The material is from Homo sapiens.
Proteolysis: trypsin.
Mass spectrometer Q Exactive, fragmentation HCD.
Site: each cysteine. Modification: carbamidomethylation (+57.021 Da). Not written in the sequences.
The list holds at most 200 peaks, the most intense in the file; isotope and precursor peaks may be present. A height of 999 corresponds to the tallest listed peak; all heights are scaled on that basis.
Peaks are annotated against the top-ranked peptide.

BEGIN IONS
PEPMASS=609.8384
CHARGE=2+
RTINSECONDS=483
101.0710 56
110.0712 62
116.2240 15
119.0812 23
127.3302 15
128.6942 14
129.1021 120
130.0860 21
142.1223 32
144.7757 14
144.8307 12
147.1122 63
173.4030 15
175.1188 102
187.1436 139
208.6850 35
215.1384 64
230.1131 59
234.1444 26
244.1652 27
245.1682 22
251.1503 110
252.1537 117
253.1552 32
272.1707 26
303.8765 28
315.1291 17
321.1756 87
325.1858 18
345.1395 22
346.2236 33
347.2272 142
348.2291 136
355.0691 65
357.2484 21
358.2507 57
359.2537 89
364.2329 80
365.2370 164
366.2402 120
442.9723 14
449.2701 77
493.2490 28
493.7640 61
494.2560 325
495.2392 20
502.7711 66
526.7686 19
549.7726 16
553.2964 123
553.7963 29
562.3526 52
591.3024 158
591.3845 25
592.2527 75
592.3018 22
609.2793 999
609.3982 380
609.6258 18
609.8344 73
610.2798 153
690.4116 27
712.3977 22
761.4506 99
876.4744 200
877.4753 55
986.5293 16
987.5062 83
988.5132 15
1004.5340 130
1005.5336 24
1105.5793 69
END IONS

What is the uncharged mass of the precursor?
1217.662 Da, where the mass equals 2 times (m/z − 1.00728).

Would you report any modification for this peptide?
None to report.

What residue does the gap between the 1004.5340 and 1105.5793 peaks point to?
The residue mass of threonine (T) is 101.0477, which matches the gap of 101.0453.

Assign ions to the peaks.
147.1122 = y1, 234.1444 = y2, 321.1756 = y3, 449.2701 = y4, 562.3526 = y5, 690.4116 = y6, 761.4506 = y7, 876.4744 = y8, 1004.5340 = y9, 502.7711 = y9 2+, 1105.5793 = y10, 553.2964 = y10 2+, 215.1384 = b2, 129.1021 = y1-H2O, 130.0860 = y1-NH3, 986.5293 = y9-H2O, 987.5062 = y9-NH3, 493.7640 = y9-H2O 2+, 494.2560 = y9-NH3 2+, 325.1858 = b3-H2O, 187.1436 = a2, 609.8344 = precursor 2+, 230.1131 = internal TQ, 315.1291 = internal QDA, 345.1395 = internal TQD, 101.0710 = immonium Q, 553.7963 = y10 2+ isotope, 877.4753 = y8 isotope, 988.5132 = y9-NH3 isotope, 1005.5336 = y9 isotope

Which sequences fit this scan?
ITQDAQLKSSK
Match confidence: very high, 99%

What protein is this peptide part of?
Corticosteroid-binding globulin (SERPINA6, P08185), residues 334 to 344.

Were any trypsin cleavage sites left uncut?
Missed cleavages: 1; C-terminal to K8.

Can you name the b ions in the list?
b2.